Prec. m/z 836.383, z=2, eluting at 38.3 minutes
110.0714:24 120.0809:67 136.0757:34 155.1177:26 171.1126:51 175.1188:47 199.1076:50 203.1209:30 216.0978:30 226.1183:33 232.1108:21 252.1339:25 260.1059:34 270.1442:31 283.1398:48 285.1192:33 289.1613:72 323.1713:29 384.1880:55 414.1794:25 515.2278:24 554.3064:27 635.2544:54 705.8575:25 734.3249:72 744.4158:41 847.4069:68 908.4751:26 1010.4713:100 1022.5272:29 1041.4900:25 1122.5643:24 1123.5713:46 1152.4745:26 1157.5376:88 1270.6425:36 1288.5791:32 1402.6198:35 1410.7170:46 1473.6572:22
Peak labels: y8 1010.4713; y9 1157.5376; y6 734.3249; y2 289.1613; y7 847.4069; imm F 120.0809; b4 384.1880; y5 635.2544; a2 171.1126; b2 199.1076; int PAN 283.1398; y1 175.1188; y11 1402.6198; imm Y 136.0757; y10 1288.5791; b3 270.1442; int PANM 414.1794; b3-H2O 252.1339; b5 515.2278; y12 1473.6572
Peptide: TPANMFYIVAC(cam)DNR, 99%
Modifications: carbamidomethylation on C11; Explained intensity: 62%; Backbone bonds with an ion: 10 of 13; From protein: Non-secretory ribonuclease (RNASE2, P10153); Protein positions: 128-141; Protein's organism: Homo sapiens; Order taken from the database: T1-P2, A10-D12

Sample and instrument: Sample origin: Homo sapiens. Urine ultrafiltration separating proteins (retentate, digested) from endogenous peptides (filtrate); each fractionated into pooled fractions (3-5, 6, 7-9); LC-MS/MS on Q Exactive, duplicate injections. Recorded for this sample: material: urine; clinical group: healthy; extract: protein fraction (ultrafiltration retentate, digested); fraction: fraction 3-5; method: LC-MS/MS, Q Exactive. The fragments were produced by HCD.